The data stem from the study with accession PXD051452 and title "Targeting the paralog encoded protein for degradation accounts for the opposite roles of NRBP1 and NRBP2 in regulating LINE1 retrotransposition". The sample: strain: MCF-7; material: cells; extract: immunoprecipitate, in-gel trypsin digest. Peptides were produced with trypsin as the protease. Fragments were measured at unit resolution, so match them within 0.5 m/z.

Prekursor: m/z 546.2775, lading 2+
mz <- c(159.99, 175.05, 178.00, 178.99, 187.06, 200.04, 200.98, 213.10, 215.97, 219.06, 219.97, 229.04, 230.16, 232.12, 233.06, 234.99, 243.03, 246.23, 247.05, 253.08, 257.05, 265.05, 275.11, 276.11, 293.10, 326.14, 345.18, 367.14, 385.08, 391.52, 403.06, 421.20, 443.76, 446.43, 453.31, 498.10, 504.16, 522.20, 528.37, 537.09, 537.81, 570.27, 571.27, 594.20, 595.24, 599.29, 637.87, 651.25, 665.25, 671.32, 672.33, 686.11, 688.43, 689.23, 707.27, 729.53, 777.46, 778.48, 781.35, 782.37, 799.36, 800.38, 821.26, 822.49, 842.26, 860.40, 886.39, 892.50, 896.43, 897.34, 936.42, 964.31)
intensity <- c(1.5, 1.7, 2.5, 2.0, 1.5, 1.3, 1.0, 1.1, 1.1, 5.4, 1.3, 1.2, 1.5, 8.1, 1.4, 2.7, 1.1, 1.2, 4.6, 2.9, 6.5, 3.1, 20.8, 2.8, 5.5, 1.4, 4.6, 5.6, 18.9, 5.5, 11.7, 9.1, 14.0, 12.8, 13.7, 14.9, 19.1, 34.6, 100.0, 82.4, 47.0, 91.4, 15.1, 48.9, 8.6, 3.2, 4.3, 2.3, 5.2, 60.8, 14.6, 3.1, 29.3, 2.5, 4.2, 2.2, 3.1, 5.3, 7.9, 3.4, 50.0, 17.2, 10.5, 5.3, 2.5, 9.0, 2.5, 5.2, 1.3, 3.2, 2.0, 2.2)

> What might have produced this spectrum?
[Acetyl]-YSQTPQIGR [0.85] / other [0.15]

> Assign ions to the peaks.
y1 175.05
a1 178.00
y2 232.12
a2 265.05
b2-H2O 275.11
b2 293.10
y3 345.18
b3-H2O 403.06
b3 421.20
y8 2+ 443.76
b4-H2O 504.16
b4 522.20
p-H2O 2+ 537.09
y5 570.27
y5 13C 571.27
y6 671.32
y6 13C 672.33
y7-H2O 781.35
y7 799.36
y7 13C 800.38
b7 860.40
y8 886.39

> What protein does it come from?
Protein TANC2 (TANC2, Q9HCD6), residues 1711 to 1719.